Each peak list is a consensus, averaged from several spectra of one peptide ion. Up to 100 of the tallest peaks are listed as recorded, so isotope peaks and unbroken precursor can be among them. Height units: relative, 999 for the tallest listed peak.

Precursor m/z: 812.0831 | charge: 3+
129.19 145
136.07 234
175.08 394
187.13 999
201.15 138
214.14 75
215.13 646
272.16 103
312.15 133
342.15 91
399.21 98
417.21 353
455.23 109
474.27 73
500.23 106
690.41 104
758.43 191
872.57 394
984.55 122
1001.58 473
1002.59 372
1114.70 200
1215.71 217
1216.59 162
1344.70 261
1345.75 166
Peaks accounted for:
175.08 y1
187.13 a2
215.13 b2
399.21 y3-H2O
417.21 y3
500.23 b5
758.43 y6
872.57 y7
984.55 y8-NH3
1001.58 y8
1002.59 y8 iso1
1114.70 y9
1215.71 y10
1216.59 y10 iso1
1344.70 y11
1345.75 y11 iso1
First choice: DVLDGSSIGFVETLENDLLELR - good
Chemical formula: C106H172N26O39 | Monoisotopic mass: 2433.2275 Da | Share of listed intensity explained: 81% | Taxon: Zea mays

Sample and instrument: The sample is from Zea mays. The method of fragmentation was HCD. Expect fragment mass errors of up to 0.5 m/z.